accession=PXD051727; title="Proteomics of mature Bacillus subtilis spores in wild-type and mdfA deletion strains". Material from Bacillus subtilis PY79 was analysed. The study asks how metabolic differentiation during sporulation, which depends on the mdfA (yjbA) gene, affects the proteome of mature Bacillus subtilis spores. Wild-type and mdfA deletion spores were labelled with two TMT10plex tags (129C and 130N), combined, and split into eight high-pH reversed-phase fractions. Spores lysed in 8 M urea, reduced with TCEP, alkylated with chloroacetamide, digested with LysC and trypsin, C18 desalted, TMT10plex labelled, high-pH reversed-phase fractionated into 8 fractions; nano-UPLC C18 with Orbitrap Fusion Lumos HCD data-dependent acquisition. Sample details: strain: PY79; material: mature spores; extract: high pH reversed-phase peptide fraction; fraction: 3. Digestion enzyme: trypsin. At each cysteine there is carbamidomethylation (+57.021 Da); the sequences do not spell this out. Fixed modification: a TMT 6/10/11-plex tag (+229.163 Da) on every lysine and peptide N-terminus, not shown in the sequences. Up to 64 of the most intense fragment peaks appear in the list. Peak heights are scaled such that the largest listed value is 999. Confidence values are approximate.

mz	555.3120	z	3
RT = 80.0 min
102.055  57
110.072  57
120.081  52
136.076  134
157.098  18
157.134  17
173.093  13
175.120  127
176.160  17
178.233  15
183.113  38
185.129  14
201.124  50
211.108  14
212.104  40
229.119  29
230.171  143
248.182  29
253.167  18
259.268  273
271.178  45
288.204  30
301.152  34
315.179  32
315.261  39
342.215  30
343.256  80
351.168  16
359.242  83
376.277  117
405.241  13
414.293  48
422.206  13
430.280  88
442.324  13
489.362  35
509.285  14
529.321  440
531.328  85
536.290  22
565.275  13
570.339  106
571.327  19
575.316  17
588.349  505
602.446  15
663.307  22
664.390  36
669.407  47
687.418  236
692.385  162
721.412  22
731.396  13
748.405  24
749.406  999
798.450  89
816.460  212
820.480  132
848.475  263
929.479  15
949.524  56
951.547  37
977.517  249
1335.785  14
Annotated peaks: y1 +R (175.120); y2 +L (288.204); y3 +A (359.242); y4 +A (430.280); y5 +T (531.328); y6 +G (588.349); y7 +V (687.418); y8 +E (816.460); b1 +L (343.256); b2 +A (414.293); b3 +D (529.321); b4 +Y (692.385); b5 +G (749.406); b6 +V (848.475); b7 +E (977.517); y2-17 (271.178); y3-17 (342.215); y6-18 (570.339); y6-17 (571.327); y7-18 (669.407); y8-18 (798.450); b5-18 (731.396); a1 (315.261); a4 (664.390); a5 (721.412); a6 (820.480); a7 (949.524); internal GV (157.098); internal AL-28 (157.134); internal TA (173.093); internal AL (185.129); internal VE-28 (201.124); internal VE-18 (211.108); internal VE (229.119); internal GTAA (301.152); Imm-E (102.055); Imm-Y (136.076); cleaved tag (230.171)
Match: LADYGVEVGTAALR
Probability correct: 0.99
Not ruled out: none
Modified residues: only the fixed ones
Calculated mass: 1662.9144 Da
Matched intensity: 83%
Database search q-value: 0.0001
Protein match: Putative dipeptidase YkvY (ykvY, O31689)
Order not fixed by the main ion series: none